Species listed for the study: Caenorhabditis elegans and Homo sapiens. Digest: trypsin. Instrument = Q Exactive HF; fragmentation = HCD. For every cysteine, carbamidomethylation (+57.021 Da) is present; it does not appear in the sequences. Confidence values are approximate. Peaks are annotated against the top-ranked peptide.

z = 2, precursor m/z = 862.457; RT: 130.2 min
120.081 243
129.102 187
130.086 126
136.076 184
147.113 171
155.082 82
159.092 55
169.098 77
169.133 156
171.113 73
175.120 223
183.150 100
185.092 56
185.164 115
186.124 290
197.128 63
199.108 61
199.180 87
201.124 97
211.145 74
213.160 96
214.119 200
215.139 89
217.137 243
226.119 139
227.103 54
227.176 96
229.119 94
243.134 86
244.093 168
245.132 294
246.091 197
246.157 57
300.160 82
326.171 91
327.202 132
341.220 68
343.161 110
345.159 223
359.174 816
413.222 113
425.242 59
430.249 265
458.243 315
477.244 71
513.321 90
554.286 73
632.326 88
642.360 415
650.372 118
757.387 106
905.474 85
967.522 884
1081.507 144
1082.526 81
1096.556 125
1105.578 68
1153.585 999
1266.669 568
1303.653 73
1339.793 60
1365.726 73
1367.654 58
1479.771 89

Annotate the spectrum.
y5 = 513.32, y6 = 642.36, y10 = 1096.56, y11 = 1153.59, y12 = 1266.67, y13 = 1365.73, y14 = 1479.77, b2 = 245.13, b3 = 359.17, b4 = 458.24, b7 = 757.39, b9 = 967.52, a2 = 217.14, a4 = 430.25, internal GP = 155.08, internal IG = 171.11, internal PI-CO = 183.15, internal VI-CO = 185.16, internal NV-CO = 186.12, internal EP-CO = 199.11, internal ID-CO = 201.12, internal PI = 211.15, internal VI = 213.16, internal NV = 214.12, internal EP = 227.10, internal ID = 229.12, internal MN = 246.09, internal PID = 326.17, internal NVI = 327.20, internal MNV = 345.16

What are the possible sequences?
IMNVIGEPIDERGPIA (prob. 99%)

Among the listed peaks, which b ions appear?
b2, b3, b4, b7 and b9.

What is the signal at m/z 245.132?
The peak at m/z 245.132 is assigned to b2, which represents the first 2 residues (IM), charge 1+.

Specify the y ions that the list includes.
y5, y6, y10, y11, y12, y13 and y14.

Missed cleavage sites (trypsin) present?
Yes, 1; the enzyme did not cut after R12.